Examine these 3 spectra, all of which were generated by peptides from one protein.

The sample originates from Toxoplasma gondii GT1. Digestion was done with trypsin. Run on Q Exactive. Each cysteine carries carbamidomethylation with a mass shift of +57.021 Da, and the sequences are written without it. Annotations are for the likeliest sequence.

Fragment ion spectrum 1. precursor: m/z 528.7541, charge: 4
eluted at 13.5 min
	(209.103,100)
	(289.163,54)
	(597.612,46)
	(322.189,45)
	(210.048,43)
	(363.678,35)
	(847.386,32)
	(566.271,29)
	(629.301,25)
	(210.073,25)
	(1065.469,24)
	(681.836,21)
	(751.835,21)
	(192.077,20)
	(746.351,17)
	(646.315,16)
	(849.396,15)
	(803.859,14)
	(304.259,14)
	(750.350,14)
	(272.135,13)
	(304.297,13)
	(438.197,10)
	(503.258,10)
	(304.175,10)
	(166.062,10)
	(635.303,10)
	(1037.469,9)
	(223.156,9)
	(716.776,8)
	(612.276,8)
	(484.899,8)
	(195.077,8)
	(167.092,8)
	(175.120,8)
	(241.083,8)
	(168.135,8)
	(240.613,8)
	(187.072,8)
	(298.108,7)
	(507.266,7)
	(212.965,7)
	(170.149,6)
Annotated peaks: 175.120 -> y1; 209.103 -> b2; 272.135 -> y2-NH3; 289.163 -> y2; 304.175 -> b3-H2O; 322.189 -> b3; 363.678 -> y7 2+; 438.197 -> internal PPAGD; 597.612 -> y17 3+; 612.276 -> y6-NH3; 629.301 -> y6; 635.303 -> y18 3+; 646.315 -> y12 2+; 681.836 -> y13 2+; 746.351 -> y14 2+; 750.350 -> b7; 803.859 -> y15 2+; 847.386 -> y16 2+
Rank 1: AHLPSDEASGQRHPPAGDNR (99%)

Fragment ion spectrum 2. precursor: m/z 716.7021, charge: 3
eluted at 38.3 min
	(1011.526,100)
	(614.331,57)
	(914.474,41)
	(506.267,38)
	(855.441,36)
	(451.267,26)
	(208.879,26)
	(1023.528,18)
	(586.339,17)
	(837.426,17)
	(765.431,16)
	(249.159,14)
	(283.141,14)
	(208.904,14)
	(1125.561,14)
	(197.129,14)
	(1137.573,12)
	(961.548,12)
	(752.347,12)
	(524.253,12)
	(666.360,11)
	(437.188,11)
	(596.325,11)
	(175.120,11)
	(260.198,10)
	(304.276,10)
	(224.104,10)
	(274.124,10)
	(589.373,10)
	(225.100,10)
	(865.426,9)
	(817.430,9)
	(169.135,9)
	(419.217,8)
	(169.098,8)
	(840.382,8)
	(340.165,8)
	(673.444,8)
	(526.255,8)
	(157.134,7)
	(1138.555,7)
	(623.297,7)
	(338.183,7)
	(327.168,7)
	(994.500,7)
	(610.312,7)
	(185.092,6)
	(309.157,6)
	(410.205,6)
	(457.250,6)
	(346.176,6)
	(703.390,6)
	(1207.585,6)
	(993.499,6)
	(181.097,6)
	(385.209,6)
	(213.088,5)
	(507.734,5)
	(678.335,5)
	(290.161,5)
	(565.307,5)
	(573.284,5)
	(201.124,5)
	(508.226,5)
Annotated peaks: 169.098 -> internal PA; 185.092 -> internal PS; 201.124 -> internal SL; 225.100 -> b2; 260.198 -> y2; 283.141 -> internal PAN; 309.157 -> internal NPP; 338.183 -> b3; 340.165 -> internal GPAN; 410.205 -> internal PSGPA; 419.217 -> b8-H2O 2+; 451.267 -> b4; 506.267 -> y8 2+; 586.339 -> a5; 596.325 -> b5-H2O; 614.331 -> b5; 623.297 -> internal PPNWQ; 817.430 -> y6; 837.426 -> b8-H2O; 855.441 -> b8; 914.474 -> y7; 994.500 -> y8-NH3; 1011.526 -> y8; 1023.528 -> b10; 1125.561 -> y9; 1137.573 -> b11
Rank 1: HSLLYPSGPANPPNWQELK (99%)

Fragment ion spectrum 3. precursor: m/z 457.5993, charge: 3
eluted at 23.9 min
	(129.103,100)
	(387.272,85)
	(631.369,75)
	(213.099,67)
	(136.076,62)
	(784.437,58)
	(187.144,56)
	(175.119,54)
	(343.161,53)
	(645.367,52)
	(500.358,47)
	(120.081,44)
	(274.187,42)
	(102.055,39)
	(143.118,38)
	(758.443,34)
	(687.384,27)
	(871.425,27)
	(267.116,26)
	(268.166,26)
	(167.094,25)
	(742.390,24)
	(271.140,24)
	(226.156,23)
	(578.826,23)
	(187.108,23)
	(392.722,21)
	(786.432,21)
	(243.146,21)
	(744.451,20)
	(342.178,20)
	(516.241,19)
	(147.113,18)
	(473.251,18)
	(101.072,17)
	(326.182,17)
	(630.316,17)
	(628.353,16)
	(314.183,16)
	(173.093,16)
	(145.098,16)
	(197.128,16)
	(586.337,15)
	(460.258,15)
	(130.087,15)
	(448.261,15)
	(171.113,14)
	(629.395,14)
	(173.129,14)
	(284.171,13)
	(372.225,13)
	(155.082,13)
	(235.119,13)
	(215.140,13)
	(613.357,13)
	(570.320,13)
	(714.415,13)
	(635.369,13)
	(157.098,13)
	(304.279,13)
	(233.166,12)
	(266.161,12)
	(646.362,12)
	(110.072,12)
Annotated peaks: 101.072 -> immonium Q; 102.055 -> immonium E; 175.119 -> y1; 187.144 -> a2; 197.128 -> b2-H2O; 215.140 -> b2; 274.187 -> y2; 372.225 -> y6 2+; 387.272 -> y3; 500.358 -> y4; 570.320 -> y9-NH3 2+; 578.826 -> y9 2+; 629.395 -> y5; 635.369 -> y10 2+; 742.390 -> b6; 871.425 -> b7
Rank 1: TLRQENELIVR (99%)

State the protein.
Serine/threonine-protein phosphatase (TGGT1_311310, A0A125YWN7).

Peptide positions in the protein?
HSLLYPSGPANPPNWQELK (26-44), AHLPSDEASGQRHPPAGDNR (397-416), TLRQENELIVR (441-451).

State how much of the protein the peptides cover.
50 of 501 residues, which is 10%.